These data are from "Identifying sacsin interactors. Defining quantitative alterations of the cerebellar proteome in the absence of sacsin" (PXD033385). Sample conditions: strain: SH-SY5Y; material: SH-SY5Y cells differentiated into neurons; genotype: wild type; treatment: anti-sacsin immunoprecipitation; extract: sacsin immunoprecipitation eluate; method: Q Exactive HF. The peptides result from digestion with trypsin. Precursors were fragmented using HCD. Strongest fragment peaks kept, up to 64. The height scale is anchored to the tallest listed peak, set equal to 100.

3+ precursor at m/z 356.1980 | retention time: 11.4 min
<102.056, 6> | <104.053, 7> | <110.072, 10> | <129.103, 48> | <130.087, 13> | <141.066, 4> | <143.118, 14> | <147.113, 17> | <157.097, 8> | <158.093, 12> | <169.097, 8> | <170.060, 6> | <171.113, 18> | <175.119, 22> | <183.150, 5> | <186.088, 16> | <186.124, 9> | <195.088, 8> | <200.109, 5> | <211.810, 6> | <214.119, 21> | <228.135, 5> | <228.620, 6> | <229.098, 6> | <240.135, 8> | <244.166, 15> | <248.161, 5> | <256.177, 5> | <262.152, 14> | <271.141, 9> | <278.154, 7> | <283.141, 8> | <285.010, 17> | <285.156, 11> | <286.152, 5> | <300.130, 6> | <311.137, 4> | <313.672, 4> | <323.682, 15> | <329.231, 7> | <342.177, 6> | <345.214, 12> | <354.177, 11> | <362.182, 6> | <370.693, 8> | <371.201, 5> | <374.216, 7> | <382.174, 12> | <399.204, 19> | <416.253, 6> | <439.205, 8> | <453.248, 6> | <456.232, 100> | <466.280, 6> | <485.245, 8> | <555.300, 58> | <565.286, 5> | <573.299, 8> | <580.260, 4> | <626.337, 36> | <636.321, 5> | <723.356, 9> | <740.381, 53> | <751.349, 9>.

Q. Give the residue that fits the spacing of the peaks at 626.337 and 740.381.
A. A difference of 114.044 is observed; it matches asparagine (N), residue mass 114.043.

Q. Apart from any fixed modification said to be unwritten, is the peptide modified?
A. No, there is none to report.

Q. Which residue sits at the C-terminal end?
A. Arginine, written R.

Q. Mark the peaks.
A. imm. H (110.072) | internal-GV-CO (129.103) | a2 (143.118) | internal-GV (157.097) | y1-NH3 (158.093) | b2 (171.113) | y1 (175.119) | internal-NA (186.088) | internal-VN-CO (186.124) | internal-GH (195.088) | y3++ (200.109) | internal-VN (214.119) | b3 (228.135) | y4++ (228.620) | y2 (262.152) | internal-GVN (271.141) | y5++ (278.154) | internal-VNA (285.156) | y6++ (313.672) | internal-GVNA (342.177) | y7-NH3++ (362.182) | y7++ (370.693) | y4-NH3 (439.205) | y4 (456.232) | y5 (555.300) | y6 (626.337) | y7-NH3 (723.356) | y7 (740.381)

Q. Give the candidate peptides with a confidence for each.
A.
* LGGVNAVGHSR - 0.99